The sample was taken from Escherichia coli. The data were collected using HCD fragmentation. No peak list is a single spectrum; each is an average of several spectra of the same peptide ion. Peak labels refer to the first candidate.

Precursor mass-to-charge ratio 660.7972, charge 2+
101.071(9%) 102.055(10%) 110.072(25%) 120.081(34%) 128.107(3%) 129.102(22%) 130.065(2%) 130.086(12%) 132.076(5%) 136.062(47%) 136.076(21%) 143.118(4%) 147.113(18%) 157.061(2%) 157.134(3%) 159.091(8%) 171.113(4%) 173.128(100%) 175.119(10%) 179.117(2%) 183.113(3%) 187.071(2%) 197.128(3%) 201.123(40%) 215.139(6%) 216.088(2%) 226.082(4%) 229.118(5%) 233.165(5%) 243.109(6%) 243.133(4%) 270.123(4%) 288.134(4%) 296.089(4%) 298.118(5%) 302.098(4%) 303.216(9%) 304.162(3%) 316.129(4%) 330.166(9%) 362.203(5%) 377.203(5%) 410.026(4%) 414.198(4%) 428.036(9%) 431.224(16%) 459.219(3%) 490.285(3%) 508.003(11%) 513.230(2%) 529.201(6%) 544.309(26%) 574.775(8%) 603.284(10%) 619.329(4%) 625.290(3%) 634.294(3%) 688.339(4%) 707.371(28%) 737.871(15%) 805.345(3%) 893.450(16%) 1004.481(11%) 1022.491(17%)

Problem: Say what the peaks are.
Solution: {"y1": 147.11, "y3": 362.20, "y4": 529.20, "y6": 805.35, "b2": 201.12, "b3": 330.17, "y1-H2O": 129.10, "y1-NH3": 130.09, "y4-H3PO4": 431.22, "y5-H3PO4": 544.31, "y6-H3PO4": 707.37, "y7-H3PO4": 893.45, "y8-H3PO4": 1022.49, "b2-H2O": 183.11, "a2": 173.13, "VE internal": 229.12, "EW-CO internal": 288.13, "EW-H2O internal": 298.12, "EW internal": 316.13, "immonium E": 102.06, "immonium Y": 136.08, "immonium W": 159.09}

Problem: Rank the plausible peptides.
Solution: TVEWYLS[Phospho]NTK (prob. 95%)

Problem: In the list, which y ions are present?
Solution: y1, y3, y4 and y6.

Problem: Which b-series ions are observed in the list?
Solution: b2 and b3.

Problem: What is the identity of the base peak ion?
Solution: For m/z 173.128, the assignment is a2: the first 2 residues (TV), charge 1+, minus CO.

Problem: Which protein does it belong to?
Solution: dTDP-glucose 4,6-dehydratase 1 (rfbB, P37759), residues 330 to 339.